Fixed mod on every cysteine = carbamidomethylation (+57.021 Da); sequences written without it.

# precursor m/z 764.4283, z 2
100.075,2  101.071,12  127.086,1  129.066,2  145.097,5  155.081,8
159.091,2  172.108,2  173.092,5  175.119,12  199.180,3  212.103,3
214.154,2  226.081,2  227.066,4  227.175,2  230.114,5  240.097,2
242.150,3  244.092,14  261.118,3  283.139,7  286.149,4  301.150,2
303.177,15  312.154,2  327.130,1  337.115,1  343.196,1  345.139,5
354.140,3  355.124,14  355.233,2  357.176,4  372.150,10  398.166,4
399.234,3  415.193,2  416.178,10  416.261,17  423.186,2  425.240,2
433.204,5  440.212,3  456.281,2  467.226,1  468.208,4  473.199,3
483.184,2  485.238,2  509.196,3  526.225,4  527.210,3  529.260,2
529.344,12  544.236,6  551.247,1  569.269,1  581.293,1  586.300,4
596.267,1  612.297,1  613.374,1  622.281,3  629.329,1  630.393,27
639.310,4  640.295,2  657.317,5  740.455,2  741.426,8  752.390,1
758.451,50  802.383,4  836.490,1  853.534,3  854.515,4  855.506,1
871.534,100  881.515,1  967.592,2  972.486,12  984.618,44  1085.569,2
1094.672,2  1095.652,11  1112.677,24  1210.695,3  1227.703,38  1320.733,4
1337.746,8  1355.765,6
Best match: ATQDQILQTLIQR
How sure: 99%
Mass error: +0.3 ppm; Matched intensity: 82%; Bond coverage: 11 of 12; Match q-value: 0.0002; Neutral mass: 1526.842 Da; Residues the ladder does not order: A1-T2
Labelled peaks: y7 (871.534), y6 (758.451), y8 (984.618), y10 (1227.703), y5 (630.393), y9 (1112.677), y3 (416.261), y2 (303.177), internal QD (244.092), y1 (175.119), y4 (529.344), Imm-Q (101.071), y9-NH3 (1095.652), b4 (416.178), internal QDQ (372.150), b2-H2O (155.081), y11-H2O (1337.746), y6-NH3 (741.426), b3-H2O (283.139), b5 (544.236), y11 (1355.765), internal TQD (345.139), internal TQ (230.114), b6 (657.317), b2 (173.092), a2 (145.097), y7-NH3 (854.515), b5-H2O (526.225), y2-NH3 (286.149), b4-H2O (398.166), internal DQI (357.176), b6-H2O (639.310), internal TQDQ (473.199), internal QI (242.150), internal TQ-H2O (212.103), b5-NH3 (527.210), internal IL-CO (199.180), y3-NH3 (399.234), b3 (301.150), internal IL (227.175), internal ILQT (456.281), b6-NH3 (640.295), internal QDQI (485.238), y8-NH3 (967.592), internal QIL (355.233), y9-H2O (1094.672), internal QI-CO (214.154), internal TQD-H2O (327.130), internal LQT (343.196), a6 (629.329), b7-H2O (752.390)

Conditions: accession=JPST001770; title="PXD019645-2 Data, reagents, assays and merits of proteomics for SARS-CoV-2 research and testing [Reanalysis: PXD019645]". The protease used was trypsin. Mass spectrometer used: Orbitrap Fusion Lumos.